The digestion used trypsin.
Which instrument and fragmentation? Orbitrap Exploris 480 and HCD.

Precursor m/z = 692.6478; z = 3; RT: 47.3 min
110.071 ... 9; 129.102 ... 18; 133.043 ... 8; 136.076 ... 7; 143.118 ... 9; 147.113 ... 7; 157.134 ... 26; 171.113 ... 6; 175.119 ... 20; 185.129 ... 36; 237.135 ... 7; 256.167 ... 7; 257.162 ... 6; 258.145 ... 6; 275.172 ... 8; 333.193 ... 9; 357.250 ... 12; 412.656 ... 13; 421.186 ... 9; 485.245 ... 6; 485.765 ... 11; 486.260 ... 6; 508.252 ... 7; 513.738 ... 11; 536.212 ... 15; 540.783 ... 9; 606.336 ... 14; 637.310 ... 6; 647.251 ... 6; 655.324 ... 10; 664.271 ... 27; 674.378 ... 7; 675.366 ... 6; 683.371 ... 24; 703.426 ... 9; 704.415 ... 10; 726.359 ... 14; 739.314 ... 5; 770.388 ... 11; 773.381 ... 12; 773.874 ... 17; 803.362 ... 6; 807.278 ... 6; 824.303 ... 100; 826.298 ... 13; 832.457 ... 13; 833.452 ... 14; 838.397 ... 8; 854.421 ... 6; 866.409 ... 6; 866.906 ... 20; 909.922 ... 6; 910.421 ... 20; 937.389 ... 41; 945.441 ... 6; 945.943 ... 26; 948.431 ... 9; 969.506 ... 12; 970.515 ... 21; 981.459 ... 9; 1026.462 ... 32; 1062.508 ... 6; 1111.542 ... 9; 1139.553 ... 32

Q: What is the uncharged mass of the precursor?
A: With 1.00728 as the proton mass, (m/z − 1.00728) × 3 = 2074.922 Da.

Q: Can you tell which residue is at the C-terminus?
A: Arginine, written R.

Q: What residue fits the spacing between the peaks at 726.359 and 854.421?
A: The interval measures 128.062 and matches glutamine (Q), residue mass 128.059.

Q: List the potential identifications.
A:
* ELHQFAQDGLIC[Carbamidomethyl]QDMDR (99%)

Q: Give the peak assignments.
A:
110.071 → immonium H
133.043 → immonium C(cam)
143.118 → GL-CO internal
171.113 → GL internal
175.119 → y1
412.656 → y6^2+
421.186 → y3
508.252 → b4
513.738 → b9^2+
536.212 → y4
637.310 → b5-H2O
647.251 → y5-NH3
655.324 → b5
664.271 → y5
726.359 → b6
807.278 → y6-NH3
824.303 → y6
854.421 → b7
937.389 → y7
1026.462 → b9
1139.553 → b10